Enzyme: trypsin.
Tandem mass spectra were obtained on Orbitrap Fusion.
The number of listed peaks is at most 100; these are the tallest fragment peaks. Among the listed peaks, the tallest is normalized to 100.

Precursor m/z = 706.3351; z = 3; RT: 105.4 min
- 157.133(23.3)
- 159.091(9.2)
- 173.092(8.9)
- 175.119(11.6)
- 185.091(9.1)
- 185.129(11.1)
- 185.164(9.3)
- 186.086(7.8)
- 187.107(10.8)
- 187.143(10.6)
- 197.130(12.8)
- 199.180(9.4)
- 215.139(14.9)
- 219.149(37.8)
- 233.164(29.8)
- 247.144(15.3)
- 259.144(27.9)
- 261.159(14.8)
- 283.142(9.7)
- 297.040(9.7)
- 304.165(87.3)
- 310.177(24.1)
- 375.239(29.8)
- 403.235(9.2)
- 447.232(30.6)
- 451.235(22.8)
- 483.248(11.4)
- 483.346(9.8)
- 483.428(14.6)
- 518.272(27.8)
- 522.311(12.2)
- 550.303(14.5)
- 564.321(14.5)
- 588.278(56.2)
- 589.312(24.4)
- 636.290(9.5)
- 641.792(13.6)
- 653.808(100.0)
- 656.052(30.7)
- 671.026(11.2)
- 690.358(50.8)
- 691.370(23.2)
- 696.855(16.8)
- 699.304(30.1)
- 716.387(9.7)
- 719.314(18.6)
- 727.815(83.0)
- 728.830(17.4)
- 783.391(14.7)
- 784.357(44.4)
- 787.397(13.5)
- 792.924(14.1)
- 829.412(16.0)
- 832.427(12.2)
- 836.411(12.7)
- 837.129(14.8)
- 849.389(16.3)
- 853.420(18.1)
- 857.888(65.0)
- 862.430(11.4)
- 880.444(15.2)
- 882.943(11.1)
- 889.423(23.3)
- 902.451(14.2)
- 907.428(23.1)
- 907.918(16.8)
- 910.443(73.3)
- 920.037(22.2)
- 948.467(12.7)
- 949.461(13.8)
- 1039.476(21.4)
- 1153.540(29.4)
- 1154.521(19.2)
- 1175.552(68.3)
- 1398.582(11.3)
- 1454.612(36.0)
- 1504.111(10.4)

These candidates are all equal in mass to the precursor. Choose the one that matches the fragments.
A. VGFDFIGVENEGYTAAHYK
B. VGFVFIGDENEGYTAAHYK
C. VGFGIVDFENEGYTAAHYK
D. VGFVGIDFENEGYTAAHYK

B

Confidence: almost certain, 99%
Peak labels: 310.177 y2, 447.232 y3, 518.272 y4, 589.312 y5, 690.358 y6, 853.420 y7, 910.443 y8, 1039.476 y9, 1153.540 y10, 641.792 y11++, 699.304 y12++, 1454.612 y13, 727.815 y13++, 784.357 y14++, 857.888 y15++, 907.428 y16++, 304.165 b3, 403.235 b4, 550.303 b5, 849.389 y15-NH3++, 375.239 a4, 522.311 a5, 173.092 int(TA), 219.149 int(FV-CO), 233.164 int(FI-CO), 247.144 int(FV), 261.159 int(FI), 451.235 int(GFVF)